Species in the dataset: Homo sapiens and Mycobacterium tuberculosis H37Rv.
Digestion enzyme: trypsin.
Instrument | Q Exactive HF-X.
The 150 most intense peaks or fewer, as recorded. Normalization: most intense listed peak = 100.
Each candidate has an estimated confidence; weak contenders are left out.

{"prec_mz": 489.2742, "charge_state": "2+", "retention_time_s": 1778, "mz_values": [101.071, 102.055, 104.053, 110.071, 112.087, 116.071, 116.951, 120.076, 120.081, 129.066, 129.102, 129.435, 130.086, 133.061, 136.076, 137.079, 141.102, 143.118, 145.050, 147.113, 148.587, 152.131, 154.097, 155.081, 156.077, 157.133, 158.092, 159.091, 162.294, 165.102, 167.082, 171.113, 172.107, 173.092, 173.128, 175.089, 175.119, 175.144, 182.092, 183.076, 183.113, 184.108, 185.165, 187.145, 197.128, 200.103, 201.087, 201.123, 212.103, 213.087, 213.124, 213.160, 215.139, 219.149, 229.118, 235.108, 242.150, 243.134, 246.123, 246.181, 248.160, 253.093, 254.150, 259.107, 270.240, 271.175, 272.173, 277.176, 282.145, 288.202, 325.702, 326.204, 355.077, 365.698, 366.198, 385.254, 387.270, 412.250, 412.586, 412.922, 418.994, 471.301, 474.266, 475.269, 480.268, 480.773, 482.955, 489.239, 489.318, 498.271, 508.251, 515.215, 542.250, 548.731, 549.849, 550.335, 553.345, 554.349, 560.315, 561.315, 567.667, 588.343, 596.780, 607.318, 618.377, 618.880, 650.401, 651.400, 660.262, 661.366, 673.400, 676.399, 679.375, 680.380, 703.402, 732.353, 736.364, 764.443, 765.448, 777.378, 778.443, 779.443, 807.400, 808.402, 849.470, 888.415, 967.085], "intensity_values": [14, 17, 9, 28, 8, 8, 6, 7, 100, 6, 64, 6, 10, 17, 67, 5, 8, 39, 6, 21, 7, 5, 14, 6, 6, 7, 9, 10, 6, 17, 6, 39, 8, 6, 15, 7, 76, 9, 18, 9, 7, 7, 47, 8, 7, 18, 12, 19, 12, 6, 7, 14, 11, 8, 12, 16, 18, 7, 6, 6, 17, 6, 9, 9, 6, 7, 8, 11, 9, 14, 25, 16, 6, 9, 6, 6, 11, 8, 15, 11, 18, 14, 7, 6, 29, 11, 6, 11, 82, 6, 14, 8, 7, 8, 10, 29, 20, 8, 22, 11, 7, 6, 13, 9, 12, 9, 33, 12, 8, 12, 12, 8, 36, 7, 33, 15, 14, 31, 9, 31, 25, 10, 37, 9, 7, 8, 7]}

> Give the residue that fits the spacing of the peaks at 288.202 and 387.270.
Spacing 99.068 -> valine (V), residue mass 99.068.

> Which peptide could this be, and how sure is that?
QAVEYVIR, probability 99%

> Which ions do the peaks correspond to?
y1 175.119, y2 288.202, y3 387.270, y4 550.335, y5 679.375, y6 778.443, y7 849.470, b2 200.103, y1-NH3 158.092, y5-H2O 661.366, b2-H2O 182.092, b2-NH3 183.076, b3-NH3 282.145, a1 101.071, a2 172.107, a3 271.175, precursor-H2O++ 480.268, E immonium 102.055, R-NH3 immonium 112.087, Y immonium 136.076, Y immonium isotope 137.079, precursor-H2O++ isotope 480.773, y5 isotope 680.380, y6 isotope 779.443